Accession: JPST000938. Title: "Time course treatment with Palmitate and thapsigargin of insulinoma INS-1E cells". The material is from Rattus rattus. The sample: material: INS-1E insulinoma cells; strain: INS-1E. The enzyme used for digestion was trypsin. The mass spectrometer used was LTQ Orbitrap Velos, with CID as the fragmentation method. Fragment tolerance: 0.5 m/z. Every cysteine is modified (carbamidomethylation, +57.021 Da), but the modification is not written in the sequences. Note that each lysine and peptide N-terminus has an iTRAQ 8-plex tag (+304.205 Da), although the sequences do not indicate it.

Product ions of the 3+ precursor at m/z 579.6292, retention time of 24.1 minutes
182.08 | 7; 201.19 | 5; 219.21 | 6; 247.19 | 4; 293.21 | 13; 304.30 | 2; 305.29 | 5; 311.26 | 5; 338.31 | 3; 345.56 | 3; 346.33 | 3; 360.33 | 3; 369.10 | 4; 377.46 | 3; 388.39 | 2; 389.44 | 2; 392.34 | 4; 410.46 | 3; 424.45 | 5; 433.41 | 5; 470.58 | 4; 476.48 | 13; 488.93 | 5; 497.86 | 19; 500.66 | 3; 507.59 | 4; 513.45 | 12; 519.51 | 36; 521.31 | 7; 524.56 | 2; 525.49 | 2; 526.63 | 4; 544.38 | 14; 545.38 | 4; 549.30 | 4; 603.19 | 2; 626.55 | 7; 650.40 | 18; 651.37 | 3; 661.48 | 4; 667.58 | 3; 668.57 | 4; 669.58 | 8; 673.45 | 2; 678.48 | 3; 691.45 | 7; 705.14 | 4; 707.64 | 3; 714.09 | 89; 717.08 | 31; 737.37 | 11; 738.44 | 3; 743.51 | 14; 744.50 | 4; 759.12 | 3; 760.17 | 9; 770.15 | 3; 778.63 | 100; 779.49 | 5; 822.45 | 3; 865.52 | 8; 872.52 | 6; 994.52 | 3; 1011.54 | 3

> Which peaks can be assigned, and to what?
182.08 -> y1 | 293.21 -> y2-H2O | 311.26 -> y2 | 392.34 -> b1 | 497.86 -> b6++ | 521.31 -> b2 | 544.38 -> y6++ | 650.40 -> b3 | 651.37 -> b3 isotope | 673.45 -> y8++ | 714.09 -> b7++ | 737.37 -> b4 | 738.44 -> b4 isotope | 743.51 -> y3 | 744.50 -> y3 isotope | 778.63 -> b8++ | 865.52 -> b5 | 872.52 -> y4 | 994.52 -> b6

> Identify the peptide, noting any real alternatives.
SEESQEKEY
Match confidence: 0.99
Not ruled out: none in contention

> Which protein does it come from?
Secretogranin-1 (Chgb, O35314, Rattus norvegicus), residues 372 to 380.

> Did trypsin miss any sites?
1: after K7.

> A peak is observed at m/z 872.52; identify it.
Identity of m/z 872.52: y4 - the last 4 residues (EKEY), charge 1+.